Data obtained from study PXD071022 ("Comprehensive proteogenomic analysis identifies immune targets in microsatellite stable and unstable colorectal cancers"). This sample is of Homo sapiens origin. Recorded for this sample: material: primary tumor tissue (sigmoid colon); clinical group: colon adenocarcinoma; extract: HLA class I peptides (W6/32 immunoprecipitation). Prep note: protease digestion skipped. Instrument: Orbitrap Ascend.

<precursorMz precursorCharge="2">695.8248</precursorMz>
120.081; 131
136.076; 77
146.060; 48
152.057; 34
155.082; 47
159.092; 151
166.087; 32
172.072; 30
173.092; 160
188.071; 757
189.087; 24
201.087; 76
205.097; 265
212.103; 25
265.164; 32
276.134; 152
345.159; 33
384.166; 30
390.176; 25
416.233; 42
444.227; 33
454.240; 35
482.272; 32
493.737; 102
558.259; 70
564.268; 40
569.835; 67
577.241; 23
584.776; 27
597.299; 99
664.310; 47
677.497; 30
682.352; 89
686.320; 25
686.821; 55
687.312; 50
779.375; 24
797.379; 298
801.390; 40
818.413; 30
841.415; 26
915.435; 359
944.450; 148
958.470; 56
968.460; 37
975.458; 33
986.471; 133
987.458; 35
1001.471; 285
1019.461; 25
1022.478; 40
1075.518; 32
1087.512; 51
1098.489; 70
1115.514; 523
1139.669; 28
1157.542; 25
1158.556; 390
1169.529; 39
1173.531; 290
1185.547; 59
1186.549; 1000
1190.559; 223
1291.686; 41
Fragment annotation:
120.081,imm(F)
159.092,imm(W)
172.072,int GN
173.092,a2
201.087,b2
205.097,y1
276.134,y2
390.176,y3
454.240,b4
482.272,int EPRV
558.259,b10 2+
577.241,y5-NH3
584.776,b11-H2O 2+
597.299,int PRVED
682.352,b6
686.821,precursor-H2O 2+
687.312,precursor-NH3 2+
779.375,b7-H2O
797.379,b7
944.450,b8
1001.471,b9
1087.512,a10
1098.489,b10-NH3
1115.514,b10
1158.556,a11
1169.529,b11-NH3
1173.531,y10-NH3
1186.549,b11
1190.559,y10
Assignment: AEPRVEDFGNAW
Certainty: 99%
Competing matches: none
Elemental formula: C62H87N17O20
Share of listed intensity explained: 66%
From protein: von Willebrand factor (VWF, P04275)
Species: Homo sapiens
Neutral mass: 1389.635 Da
Order taken from the database: A1-E2, P3-R4, V5-E6